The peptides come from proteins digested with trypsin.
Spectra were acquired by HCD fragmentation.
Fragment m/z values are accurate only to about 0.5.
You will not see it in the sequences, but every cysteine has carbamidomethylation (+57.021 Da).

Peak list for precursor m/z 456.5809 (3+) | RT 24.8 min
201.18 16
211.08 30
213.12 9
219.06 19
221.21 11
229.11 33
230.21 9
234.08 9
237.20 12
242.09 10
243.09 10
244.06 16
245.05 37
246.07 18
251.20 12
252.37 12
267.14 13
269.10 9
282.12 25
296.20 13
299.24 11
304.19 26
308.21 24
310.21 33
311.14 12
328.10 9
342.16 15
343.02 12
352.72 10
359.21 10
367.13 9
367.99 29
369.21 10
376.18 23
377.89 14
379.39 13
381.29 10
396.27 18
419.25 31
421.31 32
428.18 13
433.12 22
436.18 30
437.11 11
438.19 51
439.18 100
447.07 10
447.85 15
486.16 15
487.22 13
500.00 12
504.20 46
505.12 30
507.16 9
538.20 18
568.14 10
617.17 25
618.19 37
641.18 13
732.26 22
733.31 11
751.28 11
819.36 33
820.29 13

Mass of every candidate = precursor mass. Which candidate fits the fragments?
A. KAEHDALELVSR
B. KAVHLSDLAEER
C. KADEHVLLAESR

(B)
b and y ions matched in the spectrum: 5 for A, 13 for B and 0 for C.

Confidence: very high
Assigned peaks:
282.12  b3-NH3+
304.19  y2+
367.13  y6++ or b7-H2O++
376.18  b7++
433.12  y3+
436.18  b4+
437.11  b4+ 13C
486.16  y4-H2O+
504.20  y4+
617.17  y5+
732.26  y6+
733.31  y6+ 13C
751.28  b7+
819.36  y7+
820.29  y7+ 13C